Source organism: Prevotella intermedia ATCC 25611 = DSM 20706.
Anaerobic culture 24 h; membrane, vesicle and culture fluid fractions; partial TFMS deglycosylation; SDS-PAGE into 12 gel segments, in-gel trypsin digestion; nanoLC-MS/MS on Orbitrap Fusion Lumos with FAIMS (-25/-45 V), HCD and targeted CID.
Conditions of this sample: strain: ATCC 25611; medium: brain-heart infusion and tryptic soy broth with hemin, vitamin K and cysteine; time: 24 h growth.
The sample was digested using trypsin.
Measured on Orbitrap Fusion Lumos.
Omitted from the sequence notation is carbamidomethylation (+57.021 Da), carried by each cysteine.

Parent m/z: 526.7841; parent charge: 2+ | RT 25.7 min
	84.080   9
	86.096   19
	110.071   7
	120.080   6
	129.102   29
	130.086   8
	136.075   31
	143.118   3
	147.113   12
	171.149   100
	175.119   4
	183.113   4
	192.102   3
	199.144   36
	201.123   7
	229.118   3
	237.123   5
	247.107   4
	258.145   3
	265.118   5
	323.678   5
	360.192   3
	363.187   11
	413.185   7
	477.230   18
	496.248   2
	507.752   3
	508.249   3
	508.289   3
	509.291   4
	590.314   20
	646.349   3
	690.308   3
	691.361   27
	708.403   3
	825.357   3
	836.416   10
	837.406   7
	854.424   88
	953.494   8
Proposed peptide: VVYTINSEK (secure)
Elemental formula: C47H77N11O16
Mass error: -1.3 ppm
Bonds covered: 7 of 8
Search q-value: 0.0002
Neutral mass: 1051.554 Da
What each peak is:
	84.080   9 (imm(K-17))
	86.096   19 (imm(L/I))
	110.071   7 (?)
	120.080   6 (?)
	129.102   29 (y1-18)
	130.086   8 (y1-17)
	136.075   31 (imm(Y))
	143.118   3 (?)
	147.113   12 (y1)
	171.149   100 (a2)
	175.119   4 (?)
	183.113   4 (?)
	192.102   3 (?)
	199.144   36 (b2)
	201.123   7 (?)
	229.118   3 (?)
	237.123   5 (int. YT-28)
	247.107   4 (int. YT-18)
	258.145   3 (y2-18)
	265.118   5 (int. YT)
	323.678   5 (?)
	360.192   3 (?)
	363.187   11 (y3)
	413.185   7 (?)
	477.230   18 (y4)
	496.248   2 (?)
	507.752   3 (?)
	508.249   3 (?)
	508.289   3 (?)
	509.291   4 (?)
	590.314   20 (y5)
	646.349   3 (?)
	690.308   3 (?)
	691.361   27 (y6)
	708.403   3 (?)
	825.357   3 (?)
	836.416   10 (y7-18)
	837.406   7 (?)
	854.424   88 (y7)
	953.494   8 (y8)